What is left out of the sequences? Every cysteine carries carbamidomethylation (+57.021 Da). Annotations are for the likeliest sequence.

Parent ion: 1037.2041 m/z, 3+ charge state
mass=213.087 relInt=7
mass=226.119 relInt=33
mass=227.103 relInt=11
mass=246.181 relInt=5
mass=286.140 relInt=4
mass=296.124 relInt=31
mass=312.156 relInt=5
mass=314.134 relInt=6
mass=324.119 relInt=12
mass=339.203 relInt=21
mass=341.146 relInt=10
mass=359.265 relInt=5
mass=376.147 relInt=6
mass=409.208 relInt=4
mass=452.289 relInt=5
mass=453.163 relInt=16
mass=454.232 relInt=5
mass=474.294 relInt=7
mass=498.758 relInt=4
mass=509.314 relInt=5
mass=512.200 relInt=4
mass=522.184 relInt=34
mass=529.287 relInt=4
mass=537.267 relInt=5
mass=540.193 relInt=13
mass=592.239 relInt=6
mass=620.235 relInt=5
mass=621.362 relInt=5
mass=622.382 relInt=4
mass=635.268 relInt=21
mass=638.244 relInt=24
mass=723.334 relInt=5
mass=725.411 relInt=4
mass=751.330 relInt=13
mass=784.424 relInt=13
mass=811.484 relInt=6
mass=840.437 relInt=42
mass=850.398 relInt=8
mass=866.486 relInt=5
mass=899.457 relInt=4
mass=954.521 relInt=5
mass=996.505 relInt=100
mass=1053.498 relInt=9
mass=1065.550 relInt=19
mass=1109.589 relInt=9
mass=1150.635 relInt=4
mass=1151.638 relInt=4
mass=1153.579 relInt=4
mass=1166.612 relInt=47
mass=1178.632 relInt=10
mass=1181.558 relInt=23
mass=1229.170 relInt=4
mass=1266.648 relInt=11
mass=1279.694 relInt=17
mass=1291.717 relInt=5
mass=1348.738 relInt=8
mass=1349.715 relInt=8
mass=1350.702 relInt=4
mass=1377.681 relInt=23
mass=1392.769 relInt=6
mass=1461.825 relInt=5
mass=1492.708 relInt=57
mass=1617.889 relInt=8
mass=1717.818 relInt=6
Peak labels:
246.181 → y2 +VK
359.265 → y3 +I
474.294 → y4 +D
621.362 → y5 +F
784.424 → y6 +Y
899.457 → y7 +D
996.505 → y8 +P
498.758 → y8++
1109.589 → y9 +I
1166.612 → y10 +G
1279.694 → y11 +L
1392.769 → y12 +L
1617.889 → y14 +PQ
1229.170 → y21++
324.119 → b3 +(-17.03)-QDP
453.163 → b4 +E
540.193 → b5 +S
1053.498 → b9
1181.558 → b10 +Q
1377.681 → b12 +PV
1492.708 → b13 +D
1717.818 → b15 +PQ
522.184 → b5-H2O
635.268 → b6-H2O
296.124 → a3
512.200 → a5
213.087 → DP internal
226.119 → QP internal
227.103 → PE internal
312.156 → PVD internal
314.134 → PES internal
339.203 → PQL internal
341.146 → DPQ internal
409.208 → PVDP internal
452.289 → PQLL internal
454.232 → DPQL internal
529.287 → PFRQ internal
537.267 → PVDPQ internal
638.244 → PDYFD internal
725.411 → PFRQPV internal
751.330 → PDYFDI internal
Top hit: (-17.03)-QDPESLPFRQPVDPQLLGIPDYFDIVK
Estimated confidence: secure, 99%
Modified residues: cyclisation to pyroglutamate on the N-terminus; Chemical formula: C145H217N33O43; Monoisotopic mass: 3108.5808 Da; Error: +3.1 ppm; Backbone bonds with an ion: 19 of 26; Neutral mass: 3108.590 Da; Stretches of unproven order: Q1-P3, P7-R9, P11-V12, P14-Q15, V26-K27

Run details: The sample under study is from Homo sapiens. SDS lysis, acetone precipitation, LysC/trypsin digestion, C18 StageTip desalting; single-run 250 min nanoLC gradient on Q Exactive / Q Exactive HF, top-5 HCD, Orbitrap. Recorded for this sample: material: cell line; strain: OVCAR5. The protease here was trypsin. Fragment ions were generated by HCD.